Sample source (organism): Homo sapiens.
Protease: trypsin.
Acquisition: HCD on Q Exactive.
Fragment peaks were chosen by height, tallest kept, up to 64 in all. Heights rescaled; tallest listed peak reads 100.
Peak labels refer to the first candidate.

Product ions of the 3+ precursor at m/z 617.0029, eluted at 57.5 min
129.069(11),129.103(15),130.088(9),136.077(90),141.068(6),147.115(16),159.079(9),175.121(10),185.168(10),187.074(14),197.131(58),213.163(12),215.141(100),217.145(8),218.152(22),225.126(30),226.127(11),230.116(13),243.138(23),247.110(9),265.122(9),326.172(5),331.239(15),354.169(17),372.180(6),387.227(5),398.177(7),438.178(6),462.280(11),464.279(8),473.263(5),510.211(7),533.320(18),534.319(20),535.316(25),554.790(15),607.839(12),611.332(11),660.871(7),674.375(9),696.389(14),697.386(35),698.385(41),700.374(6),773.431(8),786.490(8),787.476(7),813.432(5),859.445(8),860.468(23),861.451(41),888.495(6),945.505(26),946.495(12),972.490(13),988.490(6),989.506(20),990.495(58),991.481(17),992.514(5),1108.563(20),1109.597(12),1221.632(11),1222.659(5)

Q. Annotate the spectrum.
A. {"y1": 175.121, "y5": 674.375, "y6^2": 387.227, "y7": 888.495, "y8": 945.505, "y8^2": 473.263, "y9": 1108.563, "y9^2": 554.790, "y10": 1221.632, "y10^2": 611.332, "y11^2": 660.871, "b2": 187.074, "b4-H2O": 398.177, "a2": 159.079, "int EEL-H2O": 354.169, "int EEL": 372.180, "Imm-Y": 136.077}

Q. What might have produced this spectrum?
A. GETQLVLYGDVEELKR
Confidence: 0.99

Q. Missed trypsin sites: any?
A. The sequence shows 1: after K15.

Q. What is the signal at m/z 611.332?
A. Assignment for m/z 611.332: y10^2, i.e. the last 10 residues (LYGDVEELKR), charge 2+.